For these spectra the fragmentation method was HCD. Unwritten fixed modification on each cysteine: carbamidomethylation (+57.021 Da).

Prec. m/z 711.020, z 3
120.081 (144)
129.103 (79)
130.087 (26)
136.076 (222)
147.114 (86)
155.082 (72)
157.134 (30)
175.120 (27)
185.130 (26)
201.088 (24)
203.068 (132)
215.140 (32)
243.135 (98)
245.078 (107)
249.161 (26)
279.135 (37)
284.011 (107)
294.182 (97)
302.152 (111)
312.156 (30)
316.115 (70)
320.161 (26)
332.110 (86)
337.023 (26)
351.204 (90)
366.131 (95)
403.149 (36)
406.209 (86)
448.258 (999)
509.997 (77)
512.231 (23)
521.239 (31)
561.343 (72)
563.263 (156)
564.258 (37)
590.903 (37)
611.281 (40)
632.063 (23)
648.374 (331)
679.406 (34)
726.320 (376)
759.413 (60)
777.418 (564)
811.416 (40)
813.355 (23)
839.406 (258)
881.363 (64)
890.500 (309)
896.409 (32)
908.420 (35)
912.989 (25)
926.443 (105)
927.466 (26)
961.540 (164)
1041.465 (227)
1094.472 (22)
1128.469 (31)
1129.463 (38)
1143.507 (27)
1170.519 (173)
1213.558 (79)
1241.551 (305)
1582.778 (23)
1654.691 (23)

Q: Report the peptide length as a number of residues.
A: Number of residues: 19.

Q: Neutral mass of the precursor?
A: Take the m/z, subtract 1.00728, multiply what remains by 3, and you get 2130.038 Da.

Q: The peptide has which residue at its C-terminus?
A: K (lysine).

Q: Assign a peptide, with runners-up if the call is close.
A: GFRSDYISDEALESLPGFK
Confidence in the match: firm, 99%

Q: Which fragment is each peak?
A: 147.114 = y1 | 294.182 = y2 | 351.204 = y3 | 448.258 = y4 | 561.343 = y5 | 648.374 = y6 | 777.418 = y7 | 890.500 = y8 | 961.540 = y9 | 563.263 = b5 | 726.320 = b6 | 839.406 = b7 | 926.443 = b8 | 1041.465 = b9 | 521.239 = b9²⁺ | 1170.519 = b10 | 1241.551 = b11 | 129.103 = y1-H2O | 130.087 = y1-NH3 | 759.413 = y7-H2O | 512.231 = b9-H2O²⁺ | 811.416 = a7 | 1213.558 = a11 | 155.082 = internal PG | 157.134 = internal AL-CO | 185.130 = internal AL | 201.088 = internal EA | 203.068 = internal SD | 215.140 = internal LE-CO | 243.135 = internal LE | 245.078 = internal DE | 302.152 = internal PGF | 316.115 = internal DEA | 332.110 = internal SDE | 366.131 = internal SDY | 403.149 = internal SDEA | 120.081 = immonium F | 136.076 = immonium Y

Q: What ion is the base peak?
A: What appears at m/z 448.258 is y4, namely the last 4 residues (PGFK), charge 1+.

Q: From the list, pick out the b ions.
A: b5, b6, b7, b8, b9, b10 and b11.

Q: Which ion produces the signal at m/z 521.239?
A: Peak m/z 521.239 -> b9²⁺: the first 9 residues (GFRSDYISD), charge 2+.